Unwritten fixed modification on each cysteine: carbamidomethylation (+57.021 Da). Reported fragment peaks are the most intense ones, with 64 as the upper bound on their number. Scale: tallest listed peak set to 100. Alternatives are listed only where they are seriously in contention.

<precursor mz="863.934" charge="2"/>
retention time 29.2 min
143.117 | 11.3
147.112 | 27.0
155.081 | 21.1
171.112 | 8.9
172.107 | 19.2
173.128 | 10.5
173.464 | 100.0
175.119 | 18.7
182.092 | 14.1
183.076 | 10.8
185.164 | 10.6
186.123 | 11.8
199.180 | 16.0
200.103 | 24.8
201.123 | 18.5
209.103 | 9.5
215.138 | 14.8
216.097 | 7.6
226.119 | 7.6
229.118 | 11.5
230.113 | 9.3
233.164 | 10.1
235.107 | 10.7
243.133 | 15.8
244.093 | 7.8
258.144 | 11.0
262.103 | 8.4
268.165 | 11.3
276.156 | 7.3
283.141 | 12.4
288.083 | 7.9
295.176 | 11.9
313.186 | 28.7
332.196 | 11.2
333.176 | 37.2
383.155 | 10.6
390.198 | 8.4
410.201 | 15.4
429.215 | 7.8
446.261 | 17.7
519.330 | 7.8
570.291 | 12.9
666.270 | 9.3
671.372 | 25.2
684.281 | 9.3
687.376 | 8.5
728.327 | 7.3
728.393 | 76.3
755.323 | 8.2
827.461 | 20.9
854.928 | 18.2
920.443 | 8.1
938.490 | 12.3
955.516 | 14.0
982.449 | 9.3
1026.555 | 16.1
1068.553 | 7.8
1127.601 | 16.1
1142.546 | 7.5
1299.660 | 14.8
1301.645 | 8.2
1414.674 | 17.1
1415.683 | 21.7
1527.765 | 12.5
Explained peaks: 728.393 y7 | 333.176 y3 | 313.186 b3 | 147.112 y1 | 671.372 y6 | 200.103 b2 | 1415.683 y14 isotope | 155.081 internal-GP | 827.461 y8 | 172.107 a2 | 201.123 internal-ID-28 | 854.928 precursor-18^2+ | 446.261 y4 | 1414.674 y14 | 1127.601 y11 | 1026.555 y10 | 410.201 b4-18 | 1299.660 y13 | 182.092 b2-18 | 955.516 y9 | 1527.765 y15 | 283.141 internal-GPQ | 938.490 y9-17 | 295.176 b3-18 | 229.118 internal-ID | 143.117 internal-IG-28 | 258.144 y2-18 | 183.076 b2-17 | 684.281 b7-17 | 982.449 b10-17 | 171.112 internal-IG | 755.323 b8-17 | 288.083 internal-DGD | 226.119 internal-PQ | 276.156 y2
Assignment: QAIDGDTAQVGPQIGEK (confidence 0.70); alternatively QAIDGDTAQVGPQVAEK (confidence 0.25)

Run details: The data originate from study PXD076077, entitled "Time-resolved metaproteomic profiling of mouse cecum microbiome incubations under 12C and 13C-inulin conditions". Digestion of the proteins employed trypsin. For these measurements the instrument was Orbitrap Fusion and fragmentation was done by HCD.